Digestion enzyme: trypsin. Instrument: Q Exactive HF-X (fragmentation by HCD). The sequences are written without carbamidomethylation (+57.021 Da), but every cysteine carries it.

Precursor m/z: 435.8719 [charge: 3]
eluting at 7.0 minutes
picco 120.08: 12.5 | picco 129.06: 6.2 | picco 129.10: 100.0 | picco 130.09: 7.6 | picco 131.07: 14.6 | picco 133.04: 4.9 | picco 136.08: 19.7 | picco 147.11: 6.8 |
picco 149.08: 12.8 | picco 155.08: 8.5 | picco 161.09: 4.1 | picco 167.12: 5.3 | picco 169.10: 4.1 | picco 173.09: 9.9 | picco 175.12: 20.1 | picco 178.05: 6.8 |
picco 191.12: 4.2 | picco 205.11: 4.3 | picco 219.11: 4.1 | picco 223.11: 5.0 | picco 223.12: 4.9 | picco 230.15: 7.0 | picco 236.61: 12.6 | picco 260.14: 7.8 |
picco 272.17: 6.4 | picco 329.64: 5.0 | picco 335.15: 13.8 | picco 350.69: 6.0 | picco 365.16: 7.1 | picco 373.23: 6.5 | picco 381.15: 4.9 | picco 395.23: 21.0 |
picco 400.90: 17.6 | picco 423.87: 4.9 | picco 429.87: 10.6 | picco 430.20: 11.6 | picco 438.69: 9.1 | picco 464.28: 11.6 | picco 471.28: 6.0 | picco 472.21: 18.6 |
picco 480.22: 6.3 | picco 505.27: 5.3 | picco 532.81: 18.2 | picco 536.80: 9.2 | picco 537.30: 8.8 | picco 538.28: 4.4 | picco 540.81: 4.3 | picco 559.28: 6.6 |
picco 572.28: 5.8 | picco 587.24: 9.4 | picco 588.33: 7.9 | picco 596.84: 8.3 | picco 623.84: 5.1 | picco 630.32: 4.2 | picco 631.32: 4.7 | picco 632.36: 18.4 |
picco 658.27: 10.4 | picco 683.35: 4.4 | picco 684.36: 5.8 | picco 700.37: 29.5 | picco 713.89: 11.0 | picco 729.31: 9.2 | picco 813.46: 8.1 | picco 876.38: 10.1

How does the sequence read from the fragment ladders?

A neutral mass of 1304.594 Da follows from the precursor at m/z 435.8719 with charge 3+.

In the y series, reading runs from the C-terminus and begins at water plus a proton (19.018):
y1 175.12: +156.10 = R
y2 335.15: +160.03 = C(+57.02)
y3 472.21: +137.06 = H
y4 587.24: +115.03 = D
y5 658.27: +71.03 = A
y6 729.31: +71.04 = A
y7 876.38: +147.07 = F
Final y -> MH+: 429.22 = unidentified residues

These singly charged ions give only part of the sequence: [429.22 Da]FAADHCR.

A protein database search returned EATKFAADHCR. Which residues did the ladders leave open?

EATK weighs 429.222, for the gap of 429.22.
Calculated mass 1304.593 Da; observed 1304.594 Da.

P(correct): 99%
Assignments:
m/z 120.08: immonium F
m/z 133.04: immonium C(cam)
m/z 173.09: a2
m/z 175.12: y1
m/z 236.61: y3++
m/z 329.64: y5++
m/z 335.15: y2
m/z 365.16: y6++
m/z 429.87: precursor-H2O+++
m/z 430.20: precursor-NH3+++
m/z 438.69: y7++
m/z 472.21: y3
m/z 559.28: b5-H2O
m/z 587.24: y4
m/z 630.32: b6-H2O
m/z 658.27: y5
m/z 729.31: y6
m/z 876.38: y7